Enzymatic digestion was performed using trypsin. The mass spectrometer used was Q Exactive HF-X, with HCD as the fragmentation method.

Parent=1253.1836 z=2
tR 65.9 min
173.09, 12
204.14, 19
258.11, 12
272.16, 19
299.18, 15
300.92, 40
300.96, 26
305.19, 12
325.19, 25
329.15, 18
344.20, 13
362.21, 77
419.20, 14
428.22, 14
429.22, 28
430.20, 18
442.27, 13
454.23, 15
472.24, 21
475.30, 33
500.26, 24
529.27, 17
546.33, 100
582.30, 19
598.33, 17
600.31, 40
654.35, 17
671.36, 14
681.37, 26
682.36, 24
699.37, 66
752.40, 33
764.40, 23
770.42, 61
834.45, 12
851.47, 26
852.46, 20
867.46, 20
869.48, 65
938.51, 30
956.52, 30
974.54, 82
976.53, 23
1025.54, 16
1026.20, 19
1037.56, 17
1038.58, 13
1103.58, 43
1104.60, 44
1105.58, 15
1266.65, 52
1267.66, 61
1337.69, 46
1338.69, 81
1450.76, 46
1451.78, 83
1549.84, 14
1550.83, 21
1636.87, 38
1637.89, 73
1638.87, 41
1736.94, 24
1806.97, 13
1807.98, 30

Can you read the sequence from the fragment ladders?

The precursor m/z of 1253.1836 at charge 2+ translates to a neutral mass of 2504.353 Da.

In the y series, reading runs from the C-terminus and begins at water plus a proton (19.018):
y2 204.14: +185.12 = perhaps G + K (order unknown)
y3 305.19: +101.05 = T
y4 362.21: +57.02 = G
y5 475.30: +113.09 = L/I
y6 546.33: +71.03 = A
y? 764.40: +218.07 = perhaps A + M(+15.99), or M + S (order unknown)
y? 974.54: +210.14 = perhaps L/I + P (order unknown)
y? 1103.58: +129.04 = E
y? 1266.65: +163.07 = Y
y? 1337.69: +71.04 = A
y? 1450.76: +113.07 = L/I
y? 1549.84: +99.08 = V
y? 1636.87: +87.03 = S
y? 1806.97: +170.10 = perhaps A + V, or G + L/I (order unknown)
Going from the last y ion to the whole peptide (MH+): 698.39 = a gap, not read here

Starting from a proton (1.007), the b series reads from the N-terminus:
b? 272.16: +271.15 = a gap, not read here
b? 472.24: +200.08 = perhaps A + E (order unknown)
b? 600.31: +128.07 = Q
b? 699.37: +99.06 = V
b? 770.42: +71.05 = A
b? 869.48: +99.06 = V
b? 956.52: +87.04 = S

These steps get as far as [271.15][200.08]QVAVSVLAYE[210.14][218.07]ALGT[185.12], leaving the gaps open. Any L could be I.

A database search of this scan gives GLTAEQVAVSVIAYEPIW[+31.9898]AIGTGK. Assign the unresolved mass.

271.15 Da is GLT, whose residues add up to 271.153.
200.08 Da is AE, whose residues add up to 200.080.
210.14 Da is PI, whose residues add up to 210.137.
218.07 Da is W[+31.9898], whose residues add up to 218.069.
185.12 Da is GK, whose residues add up to 185.116.
Total: 2504.316 Da calculated, 2504.353 Da from the precursor.

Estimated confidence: 90%
Peaks accounted for:
| m/z | ion |
|---|---|
| 173.09 | TA internal |
| 204.14 | y2 |
| 258.11 | EQ internal |
| 272.16 | b3 |
| 299.18 | QVA internal |
| 305.19 | y3 |
| 325.19 | b4-H2O |
| 329.15 | AEQ internal |
| 344.20 | y4-H2O |
| 362.21 | y4 |
| 428.22 | AEQV internal |
| 429.22 | PIW[+31.9898] internal |
| 454.23 | b5-H2O |
| 472.24 | b5 |
| 475.30 | y5 |
| 500.26 | PIW[+31.9898]A internal |
| 546.33 | y6 |
| 582.30 | b6-H2O |
| 600.31 | b6 |
| 681.37 | b7-H2O |
| 682.36 | b7-NH3 |
| 699.37 | b7 |
| 752.40 | b8-H2O |
| 764.40 | y7 |
| 770.42 | b8 |
| 851.47 | b9-H2O |
| 852.46 | b9-NH3 |
| 869.48 | b9 |
| 938.51 | b10-H2O |
| 956.52 | b10 |
| 974.54 | y9 |
| 1037.56 | b11-H2O |
| 1103.58 | y10 |
| 1104.60 | y10 isotope |
| 1266.65 | y11 |
| 1267.66 | y11 isotope |
| 1337.69 | y12 |
| 1450.76 | y13 |
| 1549.84 | y14 |
| 1550.83 | y14 isotope |
| 1636.87 | y15 |
| 1806.97 | y17 |